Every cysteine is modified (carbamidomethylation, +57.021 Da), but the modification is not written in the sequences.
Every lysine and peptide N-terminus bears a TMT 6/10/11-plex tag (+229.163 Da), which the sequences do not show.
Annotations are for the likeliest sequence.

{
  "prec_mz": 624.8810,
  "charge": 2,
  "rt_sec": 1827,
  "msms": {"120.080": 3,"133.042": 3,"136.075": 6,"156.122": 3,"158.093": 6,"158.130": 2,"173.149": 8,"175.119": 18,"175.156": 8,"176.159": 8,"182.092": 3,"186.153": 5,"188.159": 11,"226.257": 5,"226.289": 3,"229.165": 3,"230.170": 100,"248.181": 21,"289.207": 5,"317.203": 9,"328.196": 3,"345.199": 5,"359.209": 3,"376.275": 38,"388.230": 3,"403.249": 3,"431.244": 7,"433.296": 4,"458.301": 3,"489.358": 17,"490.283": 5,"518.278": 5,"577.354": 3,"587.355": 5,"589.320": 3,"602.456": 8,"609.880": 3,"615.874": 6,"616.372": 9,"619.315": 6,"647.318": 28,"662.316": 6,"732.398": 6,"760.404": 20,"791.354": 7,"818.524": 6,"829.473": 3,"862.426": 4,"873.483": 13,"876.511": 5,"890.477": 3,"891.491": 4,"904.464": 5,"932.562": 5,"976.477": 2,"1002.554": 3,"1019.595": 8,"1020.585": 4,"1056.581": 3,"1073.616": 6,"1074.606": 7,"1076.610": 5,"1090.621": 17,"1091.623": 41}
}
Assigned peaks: y1 = 376.275, y2 = 489.358, y5 = 818.524, y6 = 932.562, b1 = 317.203, b2 = 431.244, b3 = 518.278, b4 = 647.318, b5 = 760.404, b6 = 873.483, a1 = 289.207, a2 = 403.249, a3 = 490.283, parent-H2O++ = 615.874, parent-NH3++ = 616.372, whole tag = 230.170
Top candidate: SNSEILK [99%]
Monoisotopic mass: 1247.7491 Da
Mass error: -1.3 ppm
Explained intensity: 48%
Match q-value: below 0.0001
Species: Homo sapiens
Neutral mass: 1247.747 Da
Order not shown by the fragments: none

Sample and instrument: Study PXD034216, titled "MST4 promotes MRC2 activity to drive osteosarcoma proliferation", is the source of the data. Source species: Homo sapiens. Digestion was done with trypsin. Recorded with HCD fragmentation (instrument: Orbitrap Fusion).